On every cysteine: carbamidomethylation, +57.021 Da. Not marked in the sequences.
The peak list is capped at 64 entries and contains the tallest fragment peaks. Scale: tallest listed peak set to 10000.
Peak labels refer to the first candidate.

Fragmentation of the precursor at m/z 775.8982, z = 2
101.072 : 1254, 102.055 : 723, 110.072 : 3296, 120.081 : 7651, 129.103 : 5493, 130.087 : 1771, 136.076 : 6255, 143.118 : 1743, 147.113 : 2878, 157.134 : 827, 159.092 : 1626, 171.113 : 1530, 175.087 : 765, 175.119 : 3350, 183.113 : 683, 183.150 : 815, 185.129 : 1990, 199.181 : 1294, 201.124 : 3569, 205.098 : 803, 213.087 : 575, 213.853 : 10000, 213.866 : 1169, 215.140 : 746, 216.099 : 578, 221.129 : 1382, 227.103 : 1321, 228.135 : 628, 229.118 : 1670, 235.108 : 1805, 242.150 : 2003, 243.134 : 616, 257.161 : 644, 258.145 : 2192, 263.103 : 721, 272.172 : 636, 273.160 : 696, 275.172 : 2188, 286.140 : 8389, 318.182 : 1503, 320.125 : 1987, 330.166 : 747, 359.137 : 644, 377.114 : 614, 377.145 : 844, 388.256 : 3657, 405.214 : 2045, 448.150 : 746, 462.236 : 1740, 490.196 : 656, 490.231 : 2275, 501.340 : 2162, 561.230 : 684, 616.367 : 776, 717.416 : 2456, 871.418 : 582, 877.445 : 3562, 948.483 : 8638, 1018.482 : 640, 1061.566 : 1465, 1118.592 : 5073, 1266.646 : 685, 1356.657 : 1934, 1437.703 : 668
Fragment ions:
mz,ion
147.113,y1
275.172,y2
388.256,y3
501.340,y4
616.367,y5
717.416,y6
877.445,y7
948.483,y8
1061.566,y9
1118.592,y10
1437.703,y13
171.113,b2
286.140,b3
490.231,b5
129.103,y1-H2O
130.087,y1-NH3
257.161,y2-H2O
143.118,a2
258.145,a3
462.236,a5
157.134,int. LA-CO
185.129,int. LA
201.124,int. DI-CO
205.098,int. FG
229.118,int. DI
235.108,int. DF-CO
242.150,int. LQ
263.103,int. DF
318.182,int. FGL
320.125,int. GDF
330.166,int. TDI
377.114,int. CTD
377.145,int. GDFG
448.150,int. ACTD
490.196,int. CTDI
101.072,imm Q
120.081,imm F
Call: IGDFGLACTDILQK
Reliability: 0.99
Modifications: only the fixed ones
Chemical formula: C68H111N17O22S
Calculated mass: 1549.7810 Da
Explained intensity: 67%
Backbone bonds with an ion: 13 of 13
Protein: Eukaryotic translation initiation factor 2-alpha kinase 1 (EIF2AK1, Q9BQI3)
Protein positions: 459-472
Organism: Homo sapiens
Precursor neutral mass: 1549.782 Da

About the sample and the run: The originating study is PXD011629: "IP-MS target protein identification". The sample: material: SDS-PAGE gel band of immunoprecipitate; treatment: immunoprecipitation with monoclonal antibody; extract: antibody pull-down, in-gel digest. For digestion, trypsin was used. Fragmented using HCD.